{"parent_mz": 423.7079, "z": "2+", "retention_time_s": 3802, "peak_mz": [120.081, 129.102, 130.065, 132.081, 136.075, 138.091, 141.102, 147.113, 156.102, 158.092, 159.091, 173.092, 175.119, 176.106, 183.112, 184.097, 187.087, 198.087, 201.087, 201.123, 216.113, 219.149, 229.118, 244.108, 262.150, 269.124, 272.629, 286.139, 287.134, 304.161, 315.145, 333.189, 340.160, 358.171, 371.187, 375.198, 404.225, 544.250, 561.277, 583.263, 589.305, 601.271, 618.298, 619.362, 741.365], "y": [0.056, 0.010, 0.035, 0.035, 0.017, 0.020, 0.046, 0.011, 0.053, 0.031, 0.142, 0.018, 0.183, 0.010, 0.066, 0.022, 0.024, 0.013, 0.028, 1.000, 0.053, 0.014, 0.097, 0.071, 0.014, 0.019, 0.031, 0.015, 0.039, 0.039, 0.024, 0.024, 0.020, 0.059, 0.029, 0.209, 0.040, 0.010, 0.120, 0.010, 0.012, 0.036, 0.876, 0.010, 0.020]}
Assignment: DLGWAER (secure)
PTMs: none; Molecular formula: C37H55N11O12; Error: -2.3 ppm; Explained intensity: 83%; Bonds covered: 5 of 6; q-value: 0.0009; Protein match: UDP-glucose 4,6-dehydratase (AXG93_4666s1170, A0A176W4M3); Protein positions: 304-310; Observed mass: 845.401 Da; Order not shown by the fragments: D1-L2
Peak assignments:
ion	m/z
y1-NH3	158.092
immonium W	159.091
internal AE-CO	173.092
y1	175.119
internal AE	201.087
a2	201.123
internal GW-CO	216.113
b2	229.118
internal GW	244.108
y4-NH3(2+)	272.629
b3	286.139
y2-NH3	287.134
y2	304.161
internal GWA	315.145
y3-NH3	358.171
y3	375.198
y4-NH3	544.250
y4	561.277
y5-NH3	601.271
y5	618.298

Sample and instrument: Taxon: Marchantia polymorpha. The peptides result from digestion with trypsin. Instrument = Orbitrap Exploris 480; fragmentation = HCD.